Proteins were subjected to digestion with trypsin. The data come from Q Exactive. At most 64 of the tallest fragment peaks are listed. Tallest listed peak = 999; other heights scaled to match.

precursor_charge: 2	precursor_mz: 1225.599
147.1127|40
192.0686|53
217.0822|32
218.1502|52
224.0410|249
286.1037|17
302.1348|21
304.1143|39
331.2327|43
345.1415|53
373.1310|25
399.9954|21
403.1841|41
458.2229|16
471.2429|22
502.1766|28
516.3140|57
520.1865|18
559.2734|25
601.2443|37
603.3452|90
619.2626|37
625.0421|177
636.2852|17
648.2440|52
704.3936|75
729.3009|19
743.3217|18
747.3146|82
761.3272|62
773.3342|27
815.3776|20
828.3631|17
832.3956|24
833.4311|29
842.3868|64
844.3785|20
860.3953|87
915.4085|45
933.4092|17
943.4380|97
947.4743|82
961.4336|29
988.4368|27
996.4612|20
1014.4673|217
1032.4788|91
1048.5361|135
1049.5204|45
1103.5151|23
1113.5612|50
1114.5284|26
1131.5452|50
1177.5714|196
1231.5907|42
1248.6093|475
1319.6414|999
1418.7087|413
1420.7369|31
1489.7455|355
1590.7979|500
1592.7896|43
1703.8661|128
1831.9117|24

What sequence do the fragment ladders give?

The uncharged mass of the precursor at m/z 1225.599 (2+) is 2449.183 Da.

y-ion series, C-terminus onward, starting at 19.018 (water plus a proton):
y1 147.1127: +128.0949 = K
y2 218.1502: +71.0375 = A
y3 331.2327: +113.0825 = L/I
y5 516.3140: +185.0813 = a gap that may be A + N, or G + Q (this step gives no order)
y6 603.3452: +87.0312 = S
y7 704.3936: +101.0484 = T
y8 833.4311: +129.0375 = E
y9 947.4743: +114.0432 = N
y10 1048.5361: +101.0618 = T
y11 1177.5714: +129.0353 = E
y12 1248.6093: +71.0379 = A
y13 1319.6414: +71.0321 = A
y14 1418.7087: +99.0673 = V
y15 1489.7455: +71.0368 = A
y16 1590.7979: +101.0524 = T
y17 1703.8661: +113.0682 = L/I
y18 1831.9117: +128.0456 = Q
The whole peptide (MH+) lies 618.28 above the last y ion, matching residues left unassigned

b-ion ladder, read starting at the N-terminus, from a single proton (1.007):
b? 302.1348: +301.1275 = residues left unassigned
b? 403.1841: +101.0493 = T
b? 619.2626: +216.0785 = a gap that may be C + L/I, or D + T, or E + S (this step gives no order)
b? 747.3146: +128.0520 = Q
b? 860.3953: +113.0807 = L/I
b? 961.4336: +101.0383 = T
b? 1032.4788: +71.0452 = A
b? 1131.5452: +99.0664 = V

Result: {301.1275}T{216.0785}QLTAVAAETNETS{185.0813}LAK, incomplete where a mass is shown. Read L as L or I.

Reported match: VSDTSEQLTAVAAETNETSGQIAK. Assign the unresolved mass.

VSD weighs 301.127, for the gap of 301.1275.
SE weighs 216.075, for the gap of 216.0785.
GQ weighs 185.080, for the gap of 185.0813.
Peptide mass: 2449.182 Da (calculated).

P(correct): 99%
Peak annotations:
147.1127  y1
217.0822  internal-DT
218.1502  y2
286.1037  internal-SDT-H2O
302.1348  b3
304.1143  internal-SDT
331.2327  y3
345.1415  internal-SEQ
403.1841  b4
458.2229  internal-SEQL
516.3140  y5
601.2443  b6-H2O
603.3452  y6
619.2626  b6
704.3936  y7
729.3009  b7-H2O
747.3146  b7
833.4311  y8
842.3868  b8-H2O
860.3953  b8
943.4380  b9-H2O
947.4743  y9
961.4336  b9
1014.4673  b10-H2O
1032.4788  b10
1048.5361  y10
1113.5612  b11-H2O
1114.5284  b11-NH3
1131.5452  b11
1177.5714  y11
1231.5907  y12-NH3
1248.6093  y12
1319.6414  y13
1418.7087  y14
1489.7455  y15
1590.7979  y16
1703.8661  y17
1831.9117  y18